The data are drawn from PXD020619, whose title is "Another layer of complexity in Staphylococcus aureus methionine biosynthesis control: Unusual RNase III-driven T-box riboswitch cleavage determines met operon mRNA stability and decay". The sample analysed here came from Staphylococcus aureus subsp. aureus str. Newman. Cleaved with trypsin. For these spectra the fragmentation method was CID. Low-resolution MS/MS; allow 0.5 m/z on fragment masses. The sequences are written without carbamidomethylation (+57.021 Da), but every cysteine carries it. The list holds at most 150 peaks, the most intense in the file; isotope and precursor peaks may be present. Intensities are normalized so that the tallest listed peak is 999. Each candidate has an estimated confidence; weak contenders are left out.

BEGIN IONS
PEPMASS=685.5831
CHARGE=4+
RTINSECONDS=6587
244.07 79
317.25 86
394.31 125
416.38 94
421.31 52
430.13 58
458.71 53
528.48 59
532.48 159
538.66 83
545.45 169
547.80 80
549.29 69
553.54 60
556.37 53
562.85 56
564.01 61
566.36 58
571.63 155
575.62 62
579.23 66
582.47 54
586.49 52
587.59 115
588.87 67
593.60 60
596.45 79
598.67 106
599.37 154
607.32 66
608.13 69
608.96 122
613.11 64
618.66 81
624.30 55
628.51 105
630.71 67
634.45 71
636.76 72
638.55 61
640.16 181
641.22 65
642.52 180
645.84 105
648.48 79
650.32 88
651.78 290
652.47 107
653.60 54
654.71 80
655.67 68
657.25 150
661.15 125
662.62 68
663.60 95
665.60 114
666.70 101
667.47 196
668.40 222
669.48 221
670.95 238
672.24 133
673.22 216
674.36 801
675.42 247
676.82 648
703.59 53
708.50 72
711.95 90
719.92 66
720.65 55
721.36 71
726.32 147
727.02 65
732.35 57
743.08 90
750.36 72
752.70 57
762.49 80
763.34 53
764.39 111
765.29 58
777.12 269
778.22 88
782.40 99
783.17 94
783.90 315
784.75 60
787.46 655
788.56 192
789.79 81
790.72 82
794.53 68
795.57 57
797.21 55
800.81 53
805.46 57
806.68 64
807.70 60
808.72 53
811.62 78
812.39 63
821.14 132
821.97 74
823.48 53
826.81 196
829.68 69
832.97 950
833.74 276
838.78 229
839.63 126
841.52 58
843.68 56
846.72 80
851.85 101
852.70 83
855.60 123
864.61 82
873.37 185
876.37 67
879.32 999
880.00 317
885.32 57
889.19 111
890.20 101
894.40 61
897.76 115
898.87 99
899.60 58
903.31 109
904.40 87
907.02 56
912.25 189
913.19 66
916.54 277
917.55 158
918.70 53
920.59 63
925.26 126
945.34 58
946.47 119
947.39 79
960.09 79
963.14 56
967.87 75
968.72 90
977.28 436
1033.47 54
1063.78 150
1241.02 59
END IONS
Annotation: y(3) (317.25); y(4) (416.38); y(5) (545.45); y(6) (674.36); y(7) (787.46); y(8) (916.54); y(9)++ (532.48); y(16)++ (946.47); y(21)+++ (832.97); b(2) (244.07); b(5) (607.32); b(13)++ (782.40); b(16)++ (977.28); b(11)++ or b(16)+++ (651.78); y(13)++ or y(20)+++ (783.90); y(15)++ or b(15)-H2O++ (903.31); y(6) M+1 (675.42); y(7) M+1 (788.56); y(8) M+1 (917.55)
Best match: NEM(+15.99)TDLQSTHKDFLFEIEEVGIK (secure, 99%)
Mods: oxidation on M3
Calculated mass: 2738.3109 Da
Mass error: -2.8 ppm
Share of listed intensity explained: 28%
Cleavages seen: 11 of 22
Protein's organism: Staphylococcus aureus
Neutral mass: 2738.303 Da
Stretches of unproven order: N1-E2, M3-D5, L6-Q7, S8-F13, G21-K23